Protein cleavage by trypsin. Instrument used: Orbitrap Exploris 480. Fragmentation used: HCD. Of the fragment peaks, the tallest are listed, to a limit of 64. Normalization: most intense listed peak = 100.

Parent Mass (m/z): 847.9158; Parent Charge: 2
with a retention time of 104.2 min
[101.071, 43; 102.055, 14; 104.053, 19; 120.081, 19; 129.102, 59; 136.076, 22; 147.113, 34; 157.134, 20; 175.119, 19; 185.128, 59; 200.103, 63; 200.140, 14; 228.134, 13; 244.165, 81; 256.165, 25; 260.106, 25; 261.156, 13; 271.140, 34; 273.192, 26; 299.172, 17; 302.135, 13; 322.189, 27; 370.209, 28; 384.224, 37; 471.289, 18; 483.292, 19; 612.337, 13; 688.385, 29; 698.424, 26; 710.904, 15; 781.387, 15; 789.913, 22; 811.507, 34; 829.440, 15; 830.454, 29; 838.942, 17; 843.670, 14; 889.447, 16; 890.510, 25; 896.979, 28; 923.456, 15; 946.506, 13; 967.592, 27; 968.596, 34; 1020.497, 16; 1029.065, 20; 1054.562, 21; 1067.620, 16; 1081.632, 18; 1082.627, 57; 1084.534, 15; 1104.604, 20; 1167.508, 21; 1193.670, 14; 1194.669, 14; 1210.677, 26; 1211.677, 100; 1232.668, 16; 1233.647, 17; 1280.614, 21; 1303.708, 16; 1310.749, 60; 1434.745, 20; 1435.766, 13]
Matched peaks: 102.055 a_1, 104.053 Imm-M, 175.119 y_1, 302.135 b_3, 889.447 y_9, 1020.497 y_10, 1167.508 y_11, 1280.614 y_12
Best candidate: ETAILM(+15.99)MADAVEAASR - 0.55; else TMTQEERQRNVFR - 0.05
The evidence is split between these peptides.
Precursor neutral mass: 1693.817 Da
Probably mixed in: IAAQVENGVLNINLPK (2+), giving 147.113 y_1, 185.128 b_2, 244.165 y_2, 256.165 b_3, 384.224 b_4, 483.292 b_5, 612.337 b_6, 698.424 y_6, 811.507 y_7